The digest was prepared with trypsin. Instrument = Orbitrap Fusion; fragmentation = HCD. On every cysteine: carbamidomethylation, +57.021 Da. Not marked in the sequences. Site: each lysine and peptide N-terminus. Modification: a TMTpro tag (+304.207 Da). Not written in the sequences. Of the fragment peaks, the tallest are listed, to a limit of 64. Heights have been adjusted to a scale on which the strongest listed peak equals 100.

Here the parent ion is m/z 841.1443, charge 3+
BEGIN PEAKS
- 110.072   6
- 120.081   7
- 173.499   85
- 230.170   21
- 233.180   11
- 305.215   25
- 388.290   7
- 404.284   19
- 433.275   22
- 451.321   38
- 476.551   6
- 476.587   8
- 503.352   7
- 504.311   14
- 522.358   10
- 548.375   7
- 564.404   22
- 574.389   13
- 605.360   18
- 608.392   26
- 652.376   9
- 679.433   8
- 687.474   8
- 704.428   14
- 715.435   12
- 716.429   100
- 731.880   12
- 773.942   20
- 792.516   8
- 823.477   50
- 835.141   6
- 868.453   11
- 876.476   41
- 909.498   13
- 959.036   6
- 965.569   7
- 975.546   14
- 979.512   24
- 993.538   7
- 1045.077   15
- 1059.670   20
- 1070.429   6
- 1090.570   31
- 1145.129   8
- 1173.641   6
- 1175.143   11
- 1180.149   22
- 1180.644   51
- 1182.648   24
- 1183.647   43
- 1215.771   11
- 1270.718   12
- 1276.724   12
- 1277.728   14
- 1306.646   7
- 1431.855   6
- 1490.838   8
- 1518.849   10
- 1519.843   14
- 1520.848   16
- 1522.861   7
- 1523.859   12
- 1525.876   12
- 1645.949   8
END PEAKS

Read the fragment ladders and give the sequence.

Precursor m/z = 841.1443, charge = 3+, neutral mass = 2520.411 Da.

y series read C-terminus first; origin at water plus a proton (19.018):
y1 451.321: +432.303 = K(+304.21)
y2 564.404: +113.083 = L/I
y3 679.433: +115.029 = D
y4 792.516: +113.083 = L/I
y(n) 1059.670: +267.154 = a stretch that the mass alone does not identify
y(n) 1215.771: +156.101 = R
y(n) 1431.855: +216.084 = a gap, perhaps D + T, or E + S
y(n) 1645.949: +214.094 = a gap, perhaps D + V
Last y ion to whole peptide (MH+): 875.47 = a stretch that the mass alone does not identify

We read the b series from the N-terminus, starting from a proton (1.007):
b1 433.275: +432.268 = Q with the terminal +304.21
b2 504.311: +71.036 = A
b3 605.360: +101.049 = T
b4 704.428: +99.068 = V
b6 876.476: +172.048 = a gap, perhaps D + G
b7 975.546: +99.070 = V
b8 1090.570: +115.024 = maybe D
b10 1306.646: +216.076 = a gap, perhaps D + T, or E + S

These steps get as far as QATV[gap 172.048]V[gap 115.024][gap 216.076]R[gap 267.154]LDLK, leaving the gaps open. Leu and Ile weigh the same, so both are written L.

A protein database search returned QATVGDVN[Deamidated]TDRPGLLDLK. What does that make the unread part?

GD accounts for the 172.048 gap (calc. 172.048).
N[Deamidated] accounts for the 115.024 gap (calc. 115.027).
TD accounts for the 216.076 gap (calc. 216.075).
PGL accounts for the 267.154 gap (calc. 267.158).
The whole peptide comes to 2520.404 Da, against 2520.411 measured.

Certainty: 99%
Fragment matches:
intact tag	305.215
b1	433.275
y1	451.321
b2	504.311
y2	564.404
b3	605.360
y8 2+	608.392
y3	679.433
b4	704.428
y10 2+	716.429
b11 2+	731.880
y11 2+	773.942
y4	792.516
y12 2+	823.477
precursor-H2O 3+	835.141
b6	876.476
y14 2+	909.498
y15 2+	959.036
b7	975.546
b16 2+	979.512
y17 2+	1045.077
y7	1059.670
b8	1090.570
y8	1215.771
b10	1306.646
y10	1431.855
y12	1645.949